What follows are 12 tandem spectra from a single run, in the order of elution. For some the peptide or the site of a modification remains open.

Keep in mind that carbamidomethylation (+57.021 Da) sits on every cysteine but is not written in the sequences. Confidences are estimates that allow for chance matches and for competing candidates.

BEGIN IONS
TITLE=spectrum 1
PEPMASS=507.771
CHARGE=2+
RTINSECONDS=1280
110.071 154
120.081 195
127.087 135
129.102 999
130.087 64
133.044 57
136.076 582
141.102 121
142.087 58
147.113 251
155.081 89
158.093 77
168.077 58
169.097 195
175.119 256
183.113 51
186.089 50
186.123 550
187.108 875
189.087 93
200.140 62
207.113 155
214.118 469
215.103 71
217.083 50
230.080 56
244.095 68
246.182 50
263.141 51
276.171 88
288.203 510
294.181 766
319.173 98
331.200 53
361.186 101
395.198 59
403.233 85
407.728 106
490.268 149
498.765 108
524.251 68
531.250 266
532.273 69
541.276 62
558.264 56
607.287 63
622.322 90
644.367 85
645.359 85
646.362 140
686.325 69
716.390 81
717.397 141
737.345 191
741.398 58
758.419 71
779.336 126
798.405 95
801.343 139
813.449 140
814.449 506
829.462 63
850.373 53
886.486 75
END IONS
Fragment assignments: 175.119 is y1 +R; 288.203 is y2 +I; 644.367 is y5 +INE; 758.419 is y6 +N; 829.462 is y7 +A; 886.486 is y8 +G; 186.089 is b2 +QG; 741.398 is y6-NH3; 168.077 is b2-H2O; 158.093 is a2; 498.765 is prec-H2O²⁺
Peptide call: QGANINEIR, 85%
Elemental formula: C41H71N15O15
Cleavages seen: 6 of 8
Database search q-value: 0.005
Probably mixed in: DVDGAYM[+15.9949]TK (2+, m/z 508.22): 147.113 is y1; 215.103 is b2; 395.198 is y3; 558.264 is y4; 686.325 is y6; 801.343 is y7

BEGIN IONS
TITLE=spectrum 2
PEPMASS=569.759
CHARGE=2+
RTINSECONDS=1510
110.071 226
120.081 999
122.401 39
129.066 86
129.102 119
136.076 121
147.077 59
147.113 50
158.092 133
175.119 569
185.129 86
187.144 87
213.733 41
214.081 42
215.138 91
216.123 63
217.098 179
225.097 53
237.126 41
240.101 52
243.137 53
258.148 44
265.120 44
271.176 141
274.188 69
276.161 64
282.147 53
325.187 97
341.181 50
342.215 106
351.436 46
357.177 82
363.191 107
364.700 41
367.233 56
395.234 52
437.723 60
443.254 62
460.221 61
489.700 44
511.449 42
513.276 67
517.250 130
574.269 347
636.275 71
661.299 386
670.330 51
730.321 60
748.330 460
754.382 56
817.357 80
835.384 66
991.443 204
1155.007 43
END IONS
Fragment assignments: -
Peptide call: unknown

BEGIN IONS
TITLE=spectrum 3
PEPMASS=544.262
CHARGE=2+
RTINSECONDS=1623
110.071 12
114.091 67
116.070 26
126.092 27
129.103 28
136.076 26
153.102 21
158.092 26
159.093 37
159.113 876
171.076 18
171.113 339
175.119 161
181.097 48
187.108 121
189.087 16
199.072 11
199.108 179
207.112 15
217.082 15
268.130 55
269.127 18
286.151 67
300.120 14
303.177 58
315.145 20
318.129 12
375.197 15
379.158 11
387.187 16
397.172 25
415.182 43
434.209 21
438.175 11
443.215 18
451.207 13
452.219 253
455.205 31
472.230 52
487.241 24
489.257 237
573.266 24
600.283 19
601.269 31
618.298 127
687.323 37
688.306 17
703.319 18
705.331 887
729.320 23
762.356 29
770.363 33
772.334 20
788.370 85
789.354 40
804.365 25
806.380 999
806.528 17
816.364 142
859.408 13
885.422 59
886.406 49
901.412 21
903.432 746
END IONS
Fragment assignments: -
Peptide call: unknown

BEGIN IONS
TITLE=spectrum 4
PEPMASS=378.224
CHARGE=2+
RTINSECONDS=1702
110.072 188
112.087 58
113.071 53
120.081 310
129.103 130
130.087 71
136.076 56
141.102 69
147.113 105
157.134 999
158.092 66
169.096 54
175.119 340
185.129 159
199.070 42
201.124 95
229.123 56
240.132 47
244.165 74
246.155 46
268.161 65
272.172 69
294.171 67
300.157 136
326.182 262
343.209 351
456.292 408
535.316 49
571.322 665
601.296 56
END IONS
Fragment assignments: -
Peptide call: no confident match

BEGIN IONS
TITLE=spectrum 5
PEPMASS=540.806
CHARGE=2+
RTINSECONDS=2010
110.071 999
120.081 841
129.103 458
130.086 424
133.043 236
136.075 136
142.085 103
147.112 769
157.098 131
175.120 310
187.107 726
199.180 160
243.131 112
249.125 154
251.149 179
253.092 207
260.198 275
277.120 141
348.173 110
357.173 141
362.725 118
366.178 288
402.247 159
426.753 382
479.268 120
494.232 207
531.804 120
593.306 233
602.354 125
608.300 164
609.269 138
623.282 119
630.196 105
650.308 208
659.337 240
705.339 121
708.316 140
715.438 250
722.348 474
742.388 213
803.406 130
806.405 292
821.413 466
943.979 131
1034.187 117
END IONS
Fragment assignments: 147.112 is y1 +K; 260.198 is y2 +I; 602.354 is y5 +ENV; 715.438 is y6 +L; 426.753 is y7²⁺ +H; 366.178 is b3 +LDH; 479.268 is b4 +L; 608.300 is b5 +E; 722.348 is b6 +N; 821.413 is b7 +V; 129.103 is y1-H2O; 130.086 is y1-NH3; 803.406 is b7-H2O; 531.804 is prec-H2O²⁺; 251.149 is int(HL); 253.092 is int(DH); 110.071 is Imm-H
Peptide call: LDHLENVIK, 95%
Elemental formula: C48H81N13O15
Cleavages seen: 7 of 8
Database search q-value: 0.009

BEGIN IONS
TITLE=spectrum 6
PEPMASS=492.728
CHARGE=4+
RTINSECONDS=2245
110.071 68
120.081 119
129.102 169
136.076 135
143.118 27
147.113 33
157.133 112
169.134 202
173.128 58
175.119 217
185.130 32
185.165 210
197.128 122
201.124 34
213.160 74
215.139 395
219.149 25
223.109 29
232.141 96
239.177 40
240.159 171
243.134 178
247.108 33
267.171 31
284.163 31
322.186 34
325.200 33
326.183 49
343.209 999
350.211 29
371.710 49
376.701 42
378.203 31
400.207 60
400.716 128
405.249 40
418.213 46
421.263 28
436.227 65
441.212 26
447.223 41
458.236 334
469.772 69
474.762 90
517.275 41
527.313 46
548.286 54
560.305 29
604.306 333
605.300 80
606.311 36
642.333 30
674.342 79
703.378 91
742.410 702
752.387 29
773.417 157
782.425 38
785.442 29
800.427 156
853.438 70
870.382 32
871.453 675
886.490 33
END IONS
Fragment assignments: -
Peptide call: unknown

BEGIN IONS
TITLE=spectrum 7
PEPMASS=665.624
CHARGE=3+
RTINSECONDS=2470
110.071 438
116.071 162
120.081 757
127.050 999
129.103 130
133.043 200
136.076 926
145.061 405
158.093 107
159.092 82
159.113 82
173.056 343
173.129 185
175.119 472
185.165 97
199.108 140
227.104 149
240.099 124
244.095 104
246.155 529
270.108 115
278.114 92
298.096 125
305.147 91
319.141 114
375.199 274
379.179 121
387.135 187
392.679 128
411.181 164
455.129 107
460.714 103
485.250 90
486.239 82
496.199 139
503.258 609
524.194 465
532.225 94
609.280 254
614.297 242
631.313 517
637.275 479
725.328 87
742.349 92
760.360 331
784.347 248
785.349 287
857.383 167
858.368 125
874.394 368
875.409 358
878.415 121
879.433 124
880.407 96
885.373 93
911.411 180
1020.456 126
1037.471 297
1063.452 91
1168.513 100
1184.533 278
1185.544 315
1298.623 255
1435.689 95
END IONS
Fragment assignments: -
Peptide call: unidentified
Seems to contain ions of: GDPECHLFYNEQQEAR (3+, m/z 664.96): 173.056 is b2; 175.119 is y1; 246.155 is y2; 270.108 is b3; 375.199 is y3; 503.258 is y4; 631.313 is y5; 760.360 is y6; 1037.471 is y8; 1184.533 is y9

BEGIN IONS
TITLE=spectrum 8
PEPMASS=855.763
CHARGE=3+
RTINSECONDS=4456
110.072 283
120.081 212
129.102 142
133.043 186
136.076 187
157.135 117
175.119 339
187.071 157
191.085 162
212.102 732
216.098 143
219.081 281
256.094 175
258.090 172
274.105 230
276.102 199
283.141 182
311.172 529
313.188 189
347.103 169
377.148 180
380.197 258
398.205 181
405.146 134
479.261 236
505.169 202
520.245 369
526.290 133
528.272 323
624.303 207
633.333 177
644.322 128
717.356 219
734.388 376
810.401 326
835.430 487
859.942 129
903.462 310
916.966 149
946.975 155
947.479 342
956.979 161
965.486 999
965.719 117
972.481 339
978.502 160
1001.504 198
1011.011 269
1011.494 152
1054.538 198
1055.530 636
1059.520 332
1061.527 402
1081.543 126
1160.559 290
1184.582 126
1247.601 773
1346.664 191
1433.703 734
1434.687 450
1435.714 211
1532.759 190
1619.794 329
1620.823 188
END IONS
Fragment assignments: -
Peptide call: not identified
Seems to contain ions of: MSGECAPNVSVSVSTSHTTISGGGSR (3+, m/z 855.73): 175.119 is y1; 219.081 is b2; 276.102 is b3; 405.146 is b4; 520.245 is y6; 633.333 is y7; 835.430 is y9; 972.481 is y10; 1059.520 is y11; 1160.559 is y12; 1247.601 is y13; 1346.664 is y14; 1433.703 is y15; 1532.759 is y16; 1619.794 is y17

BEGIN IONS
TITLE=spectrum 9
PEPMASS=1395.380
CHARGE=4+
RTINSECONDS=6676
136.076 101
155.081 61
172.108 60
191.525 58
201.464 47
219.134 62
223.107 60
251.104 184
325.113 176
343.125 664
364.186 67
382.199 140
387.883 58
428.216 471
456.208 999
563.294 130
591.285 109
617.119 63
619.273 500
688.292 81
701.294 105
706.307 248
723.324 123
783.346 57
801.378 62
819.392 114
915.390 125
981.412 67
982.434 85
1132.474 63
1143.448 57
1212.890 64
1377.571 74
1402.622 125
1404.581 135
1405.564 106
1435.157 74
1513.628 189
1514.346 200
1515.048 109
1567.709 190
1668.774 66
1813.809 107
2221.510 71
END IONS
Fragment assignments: -
Peptide call: no reliable match

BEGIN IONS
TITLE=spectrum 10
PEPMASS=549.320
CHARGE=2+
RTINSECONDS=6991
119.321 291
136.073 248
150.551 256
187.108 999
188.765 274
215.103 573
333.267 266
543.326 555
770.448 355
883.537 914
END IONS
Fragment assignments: -
Peptide call: no peptide assigned

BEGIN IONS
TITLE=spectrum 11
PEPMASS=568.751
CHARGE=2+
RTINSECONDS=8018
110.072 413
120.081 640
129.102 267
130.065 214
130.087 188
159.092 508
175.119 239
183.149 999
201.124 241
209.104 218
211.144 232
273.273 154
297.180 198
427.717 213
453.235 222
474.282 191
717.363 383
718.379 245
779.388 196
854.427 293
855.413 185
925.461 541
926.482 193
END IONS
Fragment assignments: -
Peptide call: unknown

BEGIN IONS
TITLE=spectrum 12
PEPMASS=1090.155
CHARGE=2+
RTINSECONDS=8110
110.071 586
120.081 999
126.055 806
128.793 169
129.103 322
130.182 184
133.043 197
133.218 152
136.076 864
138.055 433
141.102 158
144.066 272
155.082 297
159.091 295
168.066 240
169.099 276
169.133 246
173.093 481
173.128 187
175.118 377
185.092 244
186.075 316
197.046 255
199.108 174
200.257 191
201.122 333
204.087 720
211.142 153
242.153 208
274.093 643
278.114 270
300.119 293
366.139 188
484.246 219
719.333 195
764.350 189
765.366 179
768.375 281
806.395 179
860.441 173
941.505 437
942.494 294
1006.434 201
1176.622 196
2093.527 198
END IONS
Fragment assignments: -
Peptide call: not identified

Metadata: Sample source (organism): Homo sapiens. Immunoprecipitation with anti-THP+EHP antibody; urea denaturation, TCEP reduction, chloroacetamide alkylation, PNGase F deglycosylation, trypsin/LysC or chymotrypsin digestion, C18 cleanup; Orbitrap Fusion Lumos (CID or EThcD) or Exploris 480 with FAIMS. Experimental condition: material: urine; method: Orbitrap Exploris 480, FAIMS 3 compensation voltages, 180 min gradient. Proteins were proteolysed with trypsin. Which fragmentation method? HCD.